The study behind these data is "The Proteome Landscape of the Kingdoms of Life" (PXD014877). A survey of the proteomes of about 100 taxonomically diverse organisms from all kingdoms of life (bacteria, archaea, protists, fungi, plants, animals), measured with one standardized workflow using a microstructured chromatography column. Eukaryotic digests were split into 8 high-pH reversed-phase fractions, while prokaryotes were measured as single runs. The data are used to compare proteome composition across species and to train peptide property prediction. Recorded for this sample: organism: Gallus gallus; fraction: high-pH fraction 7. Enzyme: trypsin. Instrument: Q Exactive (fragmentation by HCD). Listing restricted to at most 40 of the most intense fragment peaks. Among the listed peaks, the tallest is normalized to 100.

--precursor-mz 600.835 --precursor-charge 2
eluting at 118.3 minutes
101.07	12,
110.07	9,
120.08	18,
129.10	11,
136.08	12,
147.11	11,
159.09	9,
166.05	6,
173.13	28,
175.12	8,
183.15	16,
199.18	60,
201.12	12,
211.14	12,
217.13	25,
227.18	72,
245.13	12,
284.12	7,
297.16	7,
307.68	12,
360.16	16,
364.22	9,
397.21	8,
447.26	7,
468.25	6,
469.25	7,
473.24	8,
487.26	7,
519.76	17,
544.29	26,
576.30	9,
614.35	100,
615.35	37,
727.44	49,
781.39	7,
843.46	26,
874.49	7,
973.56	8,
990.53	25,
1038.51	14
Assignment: IPFDLPQATAK - 99%
PTMs: none; Matched intensity: 32%; Backbone bonds with an ion: 6 of 10; Stretches of unproven order: P6-A10
Interpreted peaks: immonium Q = 101.07; immonium F = 120.08; y1-H2O = 129.10; y1 = 147.11; a2 = 183.15; y2-NH3 = 201.12; b2 = 211.14; internal PQA = 297.16; internal PFD = 360.16; b4 = 473.24; y10++ = 544.29; y6 = 615.35; y8 = 843.46; y9 = 990.53